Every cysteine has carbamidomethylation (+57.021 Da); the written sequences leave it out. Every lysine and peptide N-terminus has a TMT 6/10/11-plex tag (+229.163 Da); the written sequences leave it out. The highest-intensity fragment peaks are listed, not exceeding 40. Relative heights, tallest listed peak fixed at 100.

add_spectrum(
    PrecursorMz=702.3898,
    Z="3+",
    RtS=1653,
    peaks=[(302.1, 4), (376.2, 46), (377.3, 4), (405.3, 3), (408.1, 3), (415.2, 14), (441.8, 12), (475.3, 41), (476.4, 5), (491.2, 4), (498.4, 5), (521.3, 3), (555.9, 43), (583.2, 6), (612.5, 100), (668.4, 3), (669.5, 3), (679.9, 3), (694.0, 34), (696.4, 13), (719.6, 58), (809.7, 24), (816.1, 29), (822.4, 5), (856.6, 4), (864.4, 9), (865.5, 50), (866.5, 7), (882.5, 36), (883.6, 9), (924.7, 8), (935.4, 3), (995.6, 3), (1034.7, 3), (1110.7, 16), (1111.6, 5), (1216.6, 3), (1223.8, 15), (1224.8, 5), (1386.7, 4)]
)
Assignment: GQPAIIDGELYN(deam)EVK (0.95)
Modified residues: deamidation on N12 | Calculated mass: 2104.1458 Da | Mass error: +0.8 ppm | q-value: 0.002 | Source protein: Nuclear migration protein nudC (NUDC, Q9Y266) | Residues: 213-227 | Protein's organism: Homo sapiens | Order taken from the database: G1-Q2, P3-A4, N12-E13
Ions assigned:
376.2 → y(1)
377.3 → y(1) iso1
415.2 → b(2)
441.8 → y(5)++
475.3 → y(2)
476.4 → y(2) iso1
491.2 → b(8)++
498.4 → y(6)++
555.9 → b(9)++
583.2 → b(4)
612.5 → b(10)++
668.4 → a(5)
694.0 → b(11)++
696.4 → b(5)
719.6 → y(4)
809.7 → b(6)
816.1 → b(13)++
856.6 → b(14)-H2O++
864.4 → y(5)-H2O
865.5 → b(14)++
882.5 → y(5)
883.6 → y(5) iso1
924.7 → b(7)
995.6 → y(6)
1110.7 → b(9)
1111.6 → b(9) iso1
1223.8 → b(10)
1224.8 → b(10) iso1
1386.7 → b(11)

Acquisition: Organism(s): Homo sapiens. Proteins were subjected to digestion with trypsin. Mass spectrometer: Orbitrap Fusion. Fragmentation method: CID. Expect fragment mass errors of up to 0.5 m/z.